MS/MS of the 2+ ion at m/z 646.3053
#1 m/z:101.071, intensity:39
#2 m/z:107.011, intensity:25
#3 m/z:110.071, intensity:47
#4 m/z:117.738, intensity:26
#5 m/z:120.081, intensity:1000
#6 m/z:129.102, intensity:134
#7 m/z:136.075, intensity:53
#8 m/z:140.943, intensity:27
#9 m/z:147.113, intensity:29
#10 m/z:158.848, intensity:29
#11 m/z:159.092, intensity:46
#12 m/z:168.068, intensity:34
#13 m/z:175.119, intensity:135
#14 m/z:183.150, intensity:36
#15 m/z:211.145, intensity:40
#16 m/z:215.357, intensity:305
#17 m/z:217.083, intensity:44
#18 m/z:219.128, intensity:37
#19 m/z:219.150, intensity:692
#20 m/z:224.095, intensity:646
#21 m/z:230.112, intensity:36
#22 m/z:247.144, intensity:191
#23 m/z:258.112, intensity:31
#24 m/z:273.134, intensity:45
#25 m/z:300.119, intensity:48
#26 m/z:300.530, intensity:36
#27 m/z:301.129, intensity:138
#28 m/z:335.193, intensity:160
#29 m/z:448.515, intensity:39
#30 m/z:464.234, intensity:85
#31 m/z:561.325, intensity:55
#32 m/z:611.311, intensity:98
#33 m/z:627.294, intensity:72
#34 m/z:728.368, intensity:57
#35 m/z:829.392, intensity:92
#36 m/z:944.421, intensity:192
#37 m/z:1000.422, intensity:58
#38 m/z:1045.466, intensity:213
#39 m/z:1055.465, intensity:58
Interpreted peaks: 147.113: y1 +K, 335.193: y3 +ST, 464.234: y4 +E, 627.294: y5 +Y, 829.392: y7 +TT, 944.421: y8 +D, 1045.466: y9 +T, 247.144: b2 +VF, 129.102: y1-H2O, 219.150: a2, 217.083: int. TD, 120.081: immonium F, 136.075: immonium Y
Likeliest peptide: VFTDTTYESTK
Confidence: 99%
PTMs: none
Chemical formula: C57H86N12O22
Precursor error: -1.5 ppm
Explained intensity: 58%
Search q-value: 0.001
Protein: Myosin-binding protein C, fast-type (Mybpc2, Q5XKE0)
Organism: Mus musculus
Observed mass: 1290.596 Da
Order taken from the database: V1-F2, S9-T10

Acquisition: Origin (species): Mus musculus. Sample details: strain: C57BL/6; material: knee joint cartilage; health: osteoarthritis (anterior cruciate ligament transection). The digesting enzyme was trypsin. These spectra were measured on Q Exactive HF.